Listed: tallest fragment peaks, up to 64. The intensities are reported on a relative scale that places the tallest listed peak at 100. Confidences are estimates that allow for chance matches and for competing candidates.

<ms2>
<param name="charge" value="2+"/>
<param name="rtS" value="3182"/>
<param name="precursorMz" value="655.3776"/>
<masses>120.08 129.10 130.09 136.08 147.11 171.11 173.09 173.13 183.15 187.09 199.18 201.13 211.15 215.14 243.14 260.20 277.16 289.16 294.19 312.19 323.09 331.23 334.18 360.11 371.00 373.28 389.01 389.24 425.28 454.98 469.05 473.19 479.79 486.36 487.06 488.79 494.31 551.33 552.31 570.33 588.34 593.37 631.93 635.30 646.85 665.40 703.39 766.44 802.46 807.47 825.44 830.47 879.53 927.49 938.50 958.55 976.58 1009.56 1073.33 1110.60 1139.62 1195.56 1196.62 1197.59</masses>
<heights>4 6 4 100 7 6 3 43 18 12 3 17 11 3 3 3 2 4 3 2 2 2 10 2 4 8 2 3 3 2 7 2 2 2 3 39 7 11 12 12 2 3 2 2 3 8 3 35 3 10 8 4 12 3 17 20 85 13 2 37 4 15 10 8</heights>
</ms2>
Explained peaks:
| m/z | ion |
|---|---|
| 129.10 | y1-H2O |
| 130.09 | y1-NH3 |
| 136.08 | imm. Y |
| 147.11 | y1 |
| 171.11 | b2 |
| 183.15 | int. PI-CO |
| 211.15 | int. PI |
| 215.14 | int. IT |
| 243.14 | int. LE |
| 277.16 | int. LY |
| 294.19 | int. PIT-H2O |
| 312.19 | int. PIT |
| 334.18 | b3 |
| 389.24 | y3 |
| 425.28 | int. PITL |
| 479.79 | y8-H2O^2 |
| 488.79 | y8^2 |
| 552.31 | y4 |
| 570.33 | y9^2 |
| 588.34 | int. PITLY |
| 665.40 | y5 |
| 766.44 | y6 |
| 879.53 | y7 |
| 976.58 | y8 |
Suggested sequence: LGYPITLYLEK
ID confidence: tentative
Could also be: IGYPITLYLEK (tentative)
The I/L forms fit the peaks equally well.
Measured neutral mass: 1308.741 Da

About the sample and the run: Sample species: Homo sapiens. Precursors were fragmented using HCD.